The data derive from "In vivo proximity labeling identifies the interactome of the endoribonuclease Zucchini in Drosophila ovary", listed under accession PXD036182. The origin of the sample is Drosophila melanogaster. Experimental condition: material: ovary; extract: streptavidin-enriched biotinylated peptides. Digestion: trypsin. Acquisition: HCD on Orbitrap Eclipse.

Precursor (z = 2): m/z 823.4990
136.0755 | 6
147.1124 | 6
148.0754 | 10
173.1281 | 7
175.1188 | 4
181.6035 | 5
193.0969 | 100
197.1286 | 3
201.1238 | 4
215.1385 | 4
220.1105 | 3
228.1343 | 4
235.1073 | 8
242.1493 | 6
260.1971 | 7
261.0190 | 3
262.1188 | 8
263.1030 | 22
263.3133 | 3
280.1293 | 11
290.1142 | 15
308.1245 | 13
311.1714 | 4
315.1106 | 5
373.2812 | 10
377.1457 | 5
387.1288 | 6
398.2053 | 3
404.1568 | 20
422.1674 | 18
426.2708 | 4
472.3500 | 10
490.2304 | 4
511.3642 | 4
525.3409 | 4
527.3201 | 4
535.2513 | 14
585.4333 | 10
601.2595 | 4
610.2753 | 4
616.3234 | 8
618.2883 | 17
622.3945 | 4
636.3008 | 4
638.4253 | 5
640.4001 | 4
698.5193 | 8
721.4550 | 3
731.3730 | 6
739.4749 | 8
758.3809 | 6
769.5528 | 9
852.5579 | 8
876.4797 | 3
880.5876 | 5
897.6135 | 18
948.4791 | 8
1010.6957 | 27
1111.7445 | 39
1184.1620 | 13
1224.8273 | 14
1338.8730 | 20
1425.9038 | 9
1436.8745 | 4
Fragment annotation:
* 147.11 = y1 +K
* 260.20 = y2 +L
* 373.28 = y3 +L
* 472.35 = y4 +V
* 585.43 = y5 +L
* 698.52 = y6 +L
* 769.55 = y7 +A
* 897.61 = y8 +Q
* 1010.70 = y9 +L
* 1111.74 = y10 +T
* 1224.83 = y11 +L
* 1338.87 = y12 +N
* 1425.90 = y13 +S
* 308.12 = b2 +[+57.0215]-YS
* 422.17 = b3 +N
* 535.25 = b4 +L
* 636.30 = b5 +T
* 948.48 = b8 +LQA
* 880.59 = y8-NH3
* 290.11 = b2-H2O
* 404.16 = b3-H2O
* 618.29 = b5-H2O
* 731.37 = b6-H2O
* 193.10 = a1
* 280.13 = a2
* 197.13 = internal LT-H2O
* 215.14 = internal LT
* 228.13 = internal NL
* 242.15 = internal LQ
* 426.27 = internal LQAL
* 136.08 = imm. Y
Peptide call: [+57.0215]-YSNLTLQALLVLLK
Probability: 85%
Next best: none in contention
Modifications: carbamidomethylation on the N-terminus; Calculated mass: 1644.9814 Da; Explained intensity: 70%; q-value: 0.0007; From protein: Vesicle-fusing ATPase 2 (Nsf2, P54351); Organism: Drosophila melanogaster; Neutral mass: 1644.983 Da; Residues whose order the peaks leave open: none